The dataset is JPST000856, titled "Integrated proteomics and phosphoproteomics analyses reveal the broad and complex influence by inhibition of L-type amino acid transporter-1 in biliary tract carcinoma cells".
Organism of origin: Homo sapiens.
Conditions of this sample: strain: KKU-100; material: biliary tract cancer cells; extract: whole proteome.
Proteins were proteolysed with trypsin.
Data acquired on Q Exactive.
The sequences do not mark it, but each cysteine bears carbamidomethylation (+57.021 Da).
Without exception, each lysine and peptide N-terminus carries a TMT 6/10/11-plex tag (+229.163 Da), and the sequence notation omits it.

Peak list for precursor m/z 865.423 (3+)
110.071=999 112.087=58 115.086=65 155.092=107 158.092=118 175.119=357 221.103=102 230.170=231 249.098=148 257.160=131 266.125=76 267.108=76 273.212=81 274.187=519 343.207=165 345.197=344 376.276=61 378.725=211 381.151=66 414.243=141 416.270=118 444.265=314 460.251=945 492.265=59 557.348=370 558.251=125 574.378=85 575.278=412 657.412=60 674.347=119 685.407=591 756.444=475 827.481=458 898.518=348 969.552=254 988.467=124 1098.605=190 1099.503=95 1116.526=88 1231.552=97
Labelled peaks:
| m/z | ion |
|---|---|
| 110.071 | imm. H |
| 112.087 | imm. R-NH3 |
| 158.092 | y1-NH3 |
| 175.119 | y1 |
| 230.170 | tag ion |
| 249.098 | internal-EH-H2O |
| 257.160 | y2-NH3 |
| 266.125 | internal-HQ |
| 267.108 | internal-EH |
| 274.187 | y2 |
| 345.197 | b1 |
| 381.151 | internal-HQD |
| 416.270 | a2 |
| 444.265 | b2 |
| 460.251 | y4 |
| 557.348 | b3 |
| 558.251 | y5-NH3 |
| 575.278 | y5 |
| 657.412 | a4 |
| 674.347 | y6 |
| 685.407 | b4 |
| 756.444 | b5 |
| 827.481 | b6 |
| 898.518 | b7 |
| 969.552 | b8 |
| 988.467 | y9 |
| 1098.605 | b9 |
| 1099.503 | y10-NH3 |
| 1116.526 | y10 |
| 1231.552 | y11 |
Hits:
1. DVLQAAAAEHQDQGQEVN(deam)GEVR [secure, 99%]
PTMs: deamidation on N18 | Elemental formula: C104[13C]4H173N32[15N]O41 | Bond coverage: 17 of 21 | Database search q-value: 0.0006 | Measured neutral mass: 2593.247 Da | Stretches of unproven order: H10-Q11, G14-E16, G19-E20